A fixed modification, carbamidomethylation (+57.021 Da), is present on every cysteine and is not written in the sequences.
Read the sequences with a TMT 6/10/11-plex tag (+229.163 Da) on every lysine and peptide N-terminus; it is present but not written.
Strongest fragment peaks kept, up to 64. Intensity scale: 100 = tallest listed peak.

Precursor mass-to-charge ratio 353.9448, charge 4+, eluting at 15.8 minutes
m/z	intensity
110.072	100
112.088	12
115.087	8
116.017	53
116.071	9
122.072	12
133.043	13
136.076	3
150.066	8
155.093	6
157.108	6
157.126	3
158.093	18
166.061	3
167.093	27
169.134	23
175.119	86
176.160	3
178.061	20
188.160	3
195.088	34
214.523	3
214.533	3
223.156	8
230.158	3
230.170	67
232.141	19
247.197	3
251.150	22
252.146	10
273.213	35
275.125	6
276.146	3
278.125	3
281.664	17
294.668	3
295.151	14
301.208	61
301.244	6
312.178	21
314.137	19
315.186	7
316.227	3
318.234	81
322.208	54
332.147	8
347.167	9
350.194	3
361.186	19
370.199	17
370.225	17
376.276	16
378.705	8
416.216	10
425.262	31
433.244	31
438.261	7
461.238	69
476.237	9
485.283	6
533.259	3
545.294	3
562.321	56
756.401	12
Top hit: ACPVGHHLHR [99%]
Elemental formula: C58[13C]4H98N21[15N]O14S
Calculated monoisotopic mass: 1411.7458 Da
Mass error: +3.0 ppm
Taxon: Mus musculus
Measured neutral mass: 1411.750 Da
Order not shown by the fragments: P3-V4
Annotated peaks: {"y1+": 175.119, "y2+": 312.178, "y3+": 425.262, "y4+": 562.321, "y4++": 281.664, "y5++": 350.194, "y6+": 756.401, "y6++": 378.705, "b1+": 301.208, "b2+": 461.238, "y1-H2O+": 157.108, "y1-NH3+": 158.093, "y2-NH3+": 295.151, "y4-NH3+": 545.294, "a1+": 273.213, "a2+": 433.244, "internal GH-CO": 167.093, "internal GH": 195.088, "internal HL-CO": 223.156, "internal HL": 251.150, "internal HH": 275.125, "internal GHH": 332.147, "imm H": 110.072, "imm R-NH3": 112.088, "imm C(cam)": 133.043, "cleaved tag": 230.170}

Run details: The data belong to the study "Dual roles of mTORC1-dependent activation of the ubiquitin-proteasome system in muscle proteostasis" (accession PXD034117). The sample derives from Mus musculus. The sample: material: skeletal muscle. The protein sample was treated with trypsin for digestion. Instrument | Q Exactive HF.